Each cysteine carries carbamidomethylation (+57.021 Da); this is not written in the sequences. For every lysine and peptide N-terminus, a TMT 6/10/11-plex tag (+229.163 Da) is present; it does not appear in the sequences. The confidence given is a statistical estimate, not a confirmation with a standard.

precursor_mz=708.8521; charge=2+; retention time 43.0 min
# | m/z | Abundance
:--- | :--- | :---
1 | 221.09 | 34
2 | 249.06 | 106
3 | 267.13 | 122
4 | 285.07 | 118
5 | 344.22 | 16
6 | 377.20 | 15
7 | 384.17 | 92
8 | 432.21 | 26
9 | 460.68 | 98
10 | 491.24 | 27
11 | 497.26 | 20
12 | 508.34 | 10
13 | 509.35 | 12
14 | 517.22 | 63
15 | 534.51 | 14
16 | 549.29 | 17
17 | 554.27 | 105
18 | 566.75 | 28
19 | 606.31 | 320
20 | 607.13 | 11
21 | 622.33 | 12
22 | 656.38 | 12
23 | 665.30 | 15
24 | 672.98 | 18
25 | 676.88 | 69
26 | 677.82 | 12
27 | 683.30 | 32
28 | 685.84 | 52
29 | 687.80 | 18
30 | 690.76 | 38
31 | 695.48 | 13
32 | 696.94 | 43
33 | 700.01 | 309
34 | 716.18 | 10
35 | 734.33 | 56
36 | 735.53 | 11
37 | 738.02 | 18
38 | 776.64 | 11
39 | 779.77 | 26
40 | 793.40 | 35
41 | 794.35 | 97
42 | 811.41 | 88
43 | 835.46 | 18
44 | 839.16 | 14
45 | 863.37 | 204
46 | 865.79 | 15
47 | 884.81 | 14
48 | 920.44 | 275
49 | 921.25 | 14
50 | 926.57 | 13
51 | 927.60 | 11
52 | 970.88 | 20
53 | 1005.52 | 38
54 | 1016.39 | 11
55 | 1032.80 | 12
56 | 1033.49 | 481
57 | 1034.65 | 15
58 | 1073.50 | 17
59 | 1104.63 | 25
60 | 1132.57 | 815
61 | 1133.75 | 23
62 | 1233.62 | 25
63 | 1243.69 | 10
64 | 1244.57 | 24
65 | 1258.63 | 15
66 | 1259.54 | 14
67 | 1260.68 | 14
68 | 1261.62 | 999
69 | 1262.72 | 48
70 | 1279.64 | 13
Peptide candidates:
* NFDQEGLVEH	very high
Mods: only the fixed ones
Formula: C59[13C]4H94N15[15N]O21
Calculated monoisotopic mass: 1415.6884 Da
Intensity explained: 81%
Bond coverage: 8 of 9
Organism: Homo sapiens
Neutral mass: 1415.690 Da
Order not shown by the fragments: N1-F2
Labelled peaks: {"y(2)-H2O+": 267.13, "y(2)+": 285.07, "y(3)+": 384.17, "b(2)+": 491.24, "y(5)+": 554.27, "b(3)+": 606.31, "b(3)+ isotope": 607.13, "y(6)+": 683.30, "prec-H2O++": 700.01, "b(4)+": 734.33, "b(4)+ isotope": 735.53, "y(7)-H2O+": 793.40, "y(7)-NH3+": 794.35, "y(7)+": 811.41, "b(5)+": 863.37, "b(6)+": 920.44, "b(6)+ isotope": 921.25, "a(7)+": 1005.52, "b(7)+": 1033.49, "b(7)+ isotope": 1034.65, "a(8)+": 1104.63, "b(8)+": 1132.57, "b(8)+ isotope": 1133.75, "a(9)+": 1233.62, "b(9)-NH3+": 1244.57, "b(9)+": 1261.62, "b(9)+ isotope": 1262.72}

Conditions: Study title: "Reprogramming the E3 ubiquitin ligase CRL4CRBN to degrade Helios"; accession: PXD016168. Taxonomy: Homo sapiens. The study develops small-molecule molecular glues that reprogram the CRL4-CRBN E3 ligase to degrade the Treg transcription factor Helios. Global proteomics in Jurkat cells treated with DMSO (triplicate) or 1 µM of compound ALV1 or ALV2 for 4 hours assesses degradation selectivity, with all conditions multiplexed in one TMT 11-plex pool analysed as 24 fractions. Conditions of this sample: run type: fraction series; strain: Jurkat; material: cells; health: T-cell acute lymphoblastic leukemia cell line; time: 4 hours; tmt channels: vehicle (DMSO) x3, ALV1 1 µM, ALV2 1 µM; fraction: 4. The proteins had been digested by trypsin. Mass spectrometer: Orbitrap Fusion Lumos. Fragmentation method: CID. Expect fragment mass errors of up to 0.5 m/z.